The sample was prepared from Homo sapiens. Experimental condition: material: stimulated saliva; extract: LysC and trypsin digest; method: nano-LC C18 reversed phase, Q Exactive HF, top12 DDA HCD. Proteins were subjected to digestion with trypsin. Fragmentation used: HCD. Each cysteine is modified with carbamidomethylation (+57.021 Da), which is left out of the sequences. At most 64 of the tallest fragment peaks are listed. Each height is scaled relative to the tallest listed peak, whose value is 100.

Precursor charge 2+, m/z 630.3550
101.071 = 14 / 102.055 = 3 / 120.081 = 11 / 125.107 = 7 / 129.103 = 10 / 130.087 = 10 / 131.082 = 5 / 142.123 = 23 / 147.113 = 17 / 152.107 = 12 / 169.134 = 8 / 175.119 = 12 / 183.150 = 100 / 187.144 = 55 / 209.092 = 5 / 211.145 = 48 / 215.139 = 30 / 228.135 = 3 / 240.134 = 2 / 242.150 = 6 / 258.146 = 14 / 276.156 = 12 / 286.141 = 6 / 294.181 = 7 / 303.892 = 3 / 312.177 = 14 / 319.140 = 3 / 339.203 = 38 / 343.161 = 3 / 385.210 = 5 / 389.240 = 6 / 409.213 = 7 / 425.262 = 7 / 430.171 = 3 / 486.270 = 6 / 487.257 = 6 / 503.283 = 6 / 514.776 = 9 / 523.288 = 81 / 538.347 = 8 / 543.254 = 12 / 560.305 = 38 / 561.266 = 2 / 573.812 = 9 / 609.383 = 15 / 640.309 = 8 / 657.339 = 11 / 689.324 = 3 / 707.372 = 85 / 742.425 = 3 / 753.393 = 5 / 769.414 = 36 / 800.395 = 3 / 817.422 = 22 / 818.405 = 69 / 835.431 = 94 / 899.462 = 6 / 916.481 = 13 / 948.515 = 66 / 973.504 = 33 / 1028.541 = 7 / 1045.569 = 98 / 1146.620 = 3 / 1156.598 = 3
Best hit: LTPLQFGNLQ(deam)K
Certainty: 99%
Also possible: none in contention
Chemical formula: C58H94N14O17; Intensity explained: 76%; Backbone bonds with an ion: 10 of 10; Organism: Homo sapiens
Peaks accounted for: 147.113 [y1]; 276.156 [y2]; 389.240 [y3]; 503.283 [y4]; 560.305 [y5]; 707.372 [y6]; 835.431 [y7]; 948.515 [y8]; 1045.569 [y9]; 523.288 [y9^2]; 1146.620 [y10]; 573.812 [y10^2]; 215.139 [b2]; 129.103 [y1-H2O]; 130.087 [y1-NH3]; 258.146 [y2-H2O]; 818.405 [y7-NH3]; 1028.541 [y9-NH3]; 514.776 [y9-NH3^2]; 294.181 [b3-H2O]; 187.144 [a2]; 183.150 [internal PL-CO]; 211.145 [internal PL]; 228.135 [internal NL]; 242.150 [internal LQ]; 319.140 [internal FGN]; 339.203 [internal PLQ]; 486.270 [internal PLQF]; 657.339 [internal PLQFGN]; 101.071 [Imm-Q]; 120.081 [Imm-F]